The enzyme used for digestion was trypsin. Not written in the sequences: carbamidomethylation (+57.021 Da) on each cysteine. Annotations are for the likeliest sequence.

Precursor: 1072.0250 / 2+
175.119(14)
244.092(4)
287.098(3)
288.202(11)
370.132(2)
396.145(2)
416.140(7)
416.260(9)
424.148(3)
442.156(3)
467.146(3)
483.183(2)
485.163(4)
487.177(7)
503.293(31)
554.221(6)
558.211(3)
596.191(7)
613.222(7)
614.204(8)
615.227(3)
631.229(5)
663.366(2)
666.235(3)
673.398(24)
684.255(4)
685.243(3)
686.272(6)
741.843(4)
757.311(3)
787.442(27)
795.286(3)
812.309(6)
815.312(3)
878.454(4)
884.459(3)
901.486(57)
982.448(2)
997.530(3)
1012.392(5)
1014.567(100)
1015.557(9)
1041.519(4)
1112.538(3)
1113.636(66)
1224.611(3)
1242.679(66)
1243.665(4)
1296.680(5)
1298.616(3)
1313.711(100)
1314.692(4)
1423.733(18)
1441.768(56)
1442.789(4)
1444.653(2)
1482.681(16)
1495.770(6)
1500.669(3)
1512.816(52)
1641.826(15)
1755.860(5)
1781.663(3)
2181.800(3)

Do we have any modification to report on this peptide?
The answer is no.

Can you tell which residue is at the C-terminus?
R, arginine.

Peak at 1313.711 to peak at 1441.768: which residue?
A gap of 128.057 fits glutamine (Q), residue mass 128.059.

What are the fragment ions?
175.12  y1
288.20  y2
416.26  y3
503.29  y4
673.40  y6
787.44  y7
901.49  y8
1014.57  y9
1113.64  y10
1242.68  y11
1313.71  y12
1441.77  y13
1512.82  y14
878.45  y16++
631.23  b7
884.46  y8-NH3
997.53  y9-NH3
1296.68  y12-NH3
1495.77  y14-NH3
370.13  b5-H2O
485.16  b6-NH3
613.22  b7-H2O
614.20  b7-NH3
684.26  b8-H2O
685.24  b8-NH3
812.31  b9-H2O
1012.39  b11-H2O
244.09  int(NE)
287.10  int(DGN)
416.14  int(DGNE)

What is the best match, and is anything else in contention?
GSADGNEAQAEVLNNGLSQIR
Est. probability: 99%
Runners-up: n/a

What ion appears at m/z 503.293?
m/z 503.293 represents y4, namely the last 4 residues (SQIR), charge 1+.

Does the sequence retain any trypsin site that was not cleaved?
No.

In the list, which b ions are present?
b7.